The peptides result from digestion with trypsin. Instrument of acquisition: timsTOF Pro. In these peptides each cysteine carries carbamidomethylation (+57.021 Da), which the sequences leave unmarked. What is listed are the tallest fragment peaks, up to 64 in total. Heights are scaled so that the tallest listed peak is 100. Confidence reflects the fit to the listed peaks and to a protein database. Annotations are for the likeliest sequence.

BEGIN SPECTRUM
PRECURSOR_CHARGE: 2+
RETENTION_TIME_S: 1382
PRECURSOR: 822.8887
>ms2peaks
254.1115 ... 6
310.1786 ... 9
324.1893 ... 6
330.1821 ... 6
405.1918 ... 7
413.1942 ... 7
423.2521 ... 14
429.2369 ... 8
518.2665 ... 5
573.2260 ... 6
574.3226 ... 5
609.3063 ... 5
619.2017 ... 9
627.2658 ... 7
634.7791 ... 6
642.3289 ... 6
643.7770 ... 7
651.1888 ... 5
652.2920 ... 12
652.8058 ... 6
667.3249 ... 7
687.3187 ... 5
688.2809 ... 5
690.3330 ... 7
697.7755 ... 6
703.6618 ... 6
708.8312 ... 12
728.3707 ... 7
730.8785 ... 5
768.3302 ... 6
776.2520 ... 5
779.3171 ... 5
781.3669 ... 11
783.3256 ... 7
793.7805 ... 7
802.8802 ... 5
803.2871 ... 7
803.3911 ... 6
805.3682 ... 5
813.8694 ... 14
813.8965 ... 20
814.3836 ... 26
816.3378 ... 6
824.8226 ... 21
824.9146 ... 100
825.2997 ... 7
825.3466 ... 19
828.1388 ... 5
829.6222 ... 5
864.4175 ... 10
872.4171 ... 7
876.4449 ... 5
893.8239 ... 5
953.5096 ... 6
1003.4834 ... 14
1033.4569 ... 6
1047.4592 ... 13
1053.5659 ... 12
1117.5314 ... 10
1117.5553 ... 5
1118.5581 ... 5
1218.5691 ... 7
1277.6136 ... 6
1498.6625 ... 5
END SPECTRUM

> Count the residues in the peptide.
Number of residues: 13.

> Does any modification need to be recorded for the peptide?
The answer is no.

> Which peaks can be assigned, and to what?
310.1786 is y2 +YK, 423.2521 is y3 +I, 667.3249 is y5 +ED, 781.3669 is y6 +N, 1047.4592 is y8 +HE, 652.2920 is y10++ +QQ, 708.8312 is y11++ +L, 864.4175 is b7, 1498.6625 is b12, 643.7770 is y10-NH3++, 324.1893 is b3-H2O, 813.8965 is prec-H2O++, 814.3836 is prec-NH3++

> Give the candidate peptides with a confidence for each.
EVLQQHENEDIYK
ID confidence: very high

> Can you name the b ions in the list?
b7 and b12.

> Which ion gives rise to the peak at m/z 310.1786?
That peak, m/z 310.1786, is y2: the last 2 residues (YK), charge 1+.

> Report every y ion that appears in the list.
y2, y3, y5, y6, y8, y10 and y11.

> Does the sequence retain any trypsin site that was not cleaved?
Zero missed sites.